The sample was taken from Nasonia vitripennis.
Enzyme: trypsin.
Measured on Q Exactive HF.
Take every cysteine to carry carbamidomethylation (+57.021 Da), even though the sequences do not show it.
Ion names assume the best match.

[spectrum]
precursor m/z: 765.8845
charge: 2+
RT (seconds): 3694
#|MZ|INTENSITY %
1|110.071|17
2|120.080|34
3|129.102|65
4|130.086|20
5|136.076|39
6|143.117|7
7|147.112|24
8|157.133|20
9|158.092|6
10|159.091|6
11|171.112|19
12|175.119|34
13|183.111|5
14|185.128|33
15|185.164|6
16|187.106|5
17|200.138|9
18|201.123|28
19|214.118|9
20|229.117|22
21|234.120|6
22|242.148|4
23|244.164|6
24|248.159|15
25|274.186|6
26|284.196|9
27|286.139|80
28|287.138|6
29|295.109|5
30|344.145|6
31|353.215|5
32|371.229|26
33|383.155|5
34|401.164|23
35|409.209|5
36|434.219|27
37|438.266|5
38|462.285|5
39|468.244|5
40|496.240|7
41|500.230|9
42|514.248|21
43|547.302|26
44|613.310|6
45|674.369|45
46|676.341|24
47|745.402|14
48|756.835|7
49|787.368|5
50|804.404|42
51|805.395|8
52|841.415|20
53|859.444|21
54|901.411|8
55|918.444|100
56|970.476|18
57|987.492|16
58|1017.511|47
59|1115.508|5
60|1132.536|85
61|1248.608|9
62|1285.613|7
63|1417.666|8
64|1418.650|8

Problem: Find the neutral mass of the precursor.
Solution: Multiplying (m/z − 1.00728) by 2 gives a neutral mass of 1529.754 Da.

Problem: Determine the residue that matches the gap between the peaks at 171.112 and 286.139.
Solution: The two peaks differ by 115.027; this matches aspartate (D), residue mass 115.027.

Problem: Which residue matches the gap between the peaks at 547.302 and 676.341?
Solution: The residue matching the gap of 129.039 is glutamate (E), residue mass 129.043.

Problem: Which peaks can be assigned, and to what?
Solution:
mz,ion
175.119,y1 +R
274.186,y2 +V
434.219,y3 +C
547.302,y4 +L
676.341,y5 +E
804.404,y6 +Q
918.444,y7 +N
1017.511,y8 +V
1132.536,y9 +D
1417.666,y12 +GDI
171.112,b2 +IG
286.139,b3 +D
514.248,b5 +ID
158.092,y1-NH3
787.368,y6-NH3
901.411,y7-NH3
1115.508,y9-NH3
496.240,b5-H2O
143.117,a2
201.123,int. DI-CO
214.118,int. VN
229.117,int. DI
344.145,int. DID
401.164,int. GDID

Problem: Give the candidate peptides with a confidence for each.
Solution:
1) IGDIDVNQELCVR, confident, 99%
Another precursor seems to contribute: ALVNFQNAPDTLTK (2+, m/z 766.41): y1 147.112, b2 185.128, y2 248.159, b3 284.196, y6 674.369, y7 745.402, y8 859.444